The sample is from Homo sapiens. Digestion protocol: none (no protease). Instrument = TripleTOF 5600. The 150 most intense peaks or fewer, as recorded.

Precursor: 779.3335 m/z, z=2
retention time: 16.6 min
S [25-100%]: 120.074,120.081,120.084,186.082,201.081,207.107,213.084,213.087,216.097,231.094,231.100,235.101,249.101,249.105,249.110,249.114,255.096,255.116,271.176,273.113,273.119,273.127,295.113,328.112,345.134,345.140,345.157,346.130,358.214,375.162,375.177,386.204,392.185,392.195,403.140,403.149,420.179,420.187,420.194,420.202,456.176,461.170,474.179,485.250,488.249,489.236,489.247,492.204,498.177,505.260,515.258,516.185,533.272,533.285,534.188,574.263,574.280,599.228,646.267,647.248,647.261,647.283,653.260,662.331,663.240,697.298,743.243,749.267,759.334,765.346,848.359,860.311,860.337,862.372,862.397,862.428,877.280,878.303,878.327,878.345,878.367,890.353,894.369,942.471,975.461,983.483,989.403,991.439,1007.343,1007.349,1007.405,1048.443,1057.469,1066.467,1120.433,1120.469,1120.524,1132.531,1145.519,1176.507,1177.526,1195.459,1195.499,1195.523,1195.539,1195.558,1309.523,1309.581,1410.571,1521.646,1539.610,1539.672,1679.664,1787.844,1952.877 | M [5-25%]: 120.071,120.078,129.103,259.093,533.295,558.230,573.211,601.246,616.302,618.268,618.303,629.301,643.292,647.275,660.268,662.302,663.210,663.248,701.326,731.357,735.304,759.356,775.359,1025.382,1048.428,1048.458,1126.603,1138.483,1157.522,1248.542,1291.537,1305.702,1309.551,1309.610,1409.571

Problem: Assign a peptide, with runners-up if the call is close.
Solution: FSGGAIECETAENTE (99%)

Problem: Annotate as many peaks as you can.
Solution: 346.130 y3-NH3+, 345.140 y3-H2O+, 273.119 int SGGA, 392.195 a5+, 420.187 b5+, 646.267 y6-H2O+, 1066.467 b11+, 249.110 y2+, 515.258 b6-H2O+, 533.272 b6+, 878.327 y8-H2O+, 1195.499 b12+, 207.107 a2+, 894.369 b9+, 1007.349 y9-H2O+, 235.101 b2+, 474.179 y4-H2O+, 1309.523 b13+, 1410.571 b14+, 231.100 y2-H2O+, 647.261 y6-H2O+ iso1, 647.248 y6-NH3+, 120.081 immonium F, 492.204 y4+, 1177.526 b12-H2O+, 1120.433 y10-H2O+, 1048.443 b11-H2O+, 765.346 b8+, 1248.542 y12-H2O+, 662.302 b7+, 1291.537 b13-H2O+, 647.275 y6-H2O+ iso1, 1138.483 y10+, 1025.382 y9+